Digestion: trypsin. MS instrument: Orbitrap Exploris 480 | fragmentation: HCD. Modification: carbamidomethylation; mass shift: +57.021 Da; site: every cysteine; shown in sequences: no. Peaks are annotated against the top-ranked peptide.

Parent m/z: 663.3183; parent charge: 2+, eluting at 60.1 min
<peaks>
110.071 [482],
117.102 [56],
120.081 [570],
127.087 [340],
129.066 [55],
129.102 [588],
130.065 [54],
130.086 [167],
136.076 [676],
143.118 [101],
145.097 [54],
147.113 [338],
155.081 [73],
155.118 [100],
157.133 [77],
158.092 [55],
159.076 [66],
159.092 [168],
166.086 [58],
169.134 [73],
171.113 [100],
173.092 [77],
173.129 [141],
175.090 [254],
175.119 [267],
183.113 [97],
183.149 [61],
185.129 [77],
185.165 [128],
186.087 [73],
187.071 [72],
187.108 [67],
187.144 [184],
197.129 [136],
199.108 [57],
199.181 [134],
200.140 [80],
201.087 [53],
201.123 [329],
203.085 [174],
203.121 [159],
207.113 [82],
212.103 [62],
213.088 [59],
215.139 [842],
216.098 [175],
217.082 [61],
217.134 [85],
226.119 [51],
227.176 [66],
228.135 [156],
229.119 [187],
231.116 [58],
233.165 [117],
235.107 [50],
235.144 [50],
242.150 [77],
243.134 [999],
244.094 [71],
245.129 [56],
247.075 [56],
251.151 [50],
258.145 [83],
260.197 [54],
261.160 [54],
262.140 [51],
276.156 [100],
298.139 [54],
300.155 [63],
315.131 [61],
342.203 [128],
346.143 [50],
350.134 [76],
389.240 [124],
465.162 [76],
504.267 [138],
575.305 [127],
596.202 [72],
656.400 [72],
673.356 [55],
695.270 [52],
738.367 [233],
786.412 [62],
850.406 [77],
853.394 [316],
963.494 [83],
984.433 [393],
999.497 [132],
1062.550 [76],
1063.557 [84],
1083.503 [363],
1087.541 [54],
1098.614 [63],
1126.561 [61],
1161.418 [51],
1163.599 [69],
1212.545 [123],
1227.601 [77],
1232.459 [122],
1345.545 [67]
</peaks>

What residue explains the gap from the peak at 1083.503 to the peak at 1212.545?
It works out to 129.042, which fits glutamate (E) (residue mass 129.043).

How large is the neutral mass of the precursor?
Applying (m/z − 1.00728) × 2 yields 1324.622 Da.

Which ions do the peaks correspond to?
  147.113 y1
  276.156 y2
  389.240 y3
  504.267 y4
  575.305 y5
  738.367 y6
  853.394 y7
  984.433 y8
  1083.503 y9
  1212.545 y10
  243.134 b2
  342.203 b3
  129.102 y1-H2O
  130.086 y1-NH3
  258.145 y2-H2O
  215.139 a2
  300.155 int ADL
  346.143 int VMD
  350.134 int DYA
  465.162 int DYAD
  136.076 imm. Y

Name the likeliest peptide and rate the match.
IEVMDYADLEK, probability 99%

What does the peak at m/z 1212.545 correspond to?
Identity of m/z 1212.545: y10 - the last 10 residues (EVMDYADLEK), charge 1+.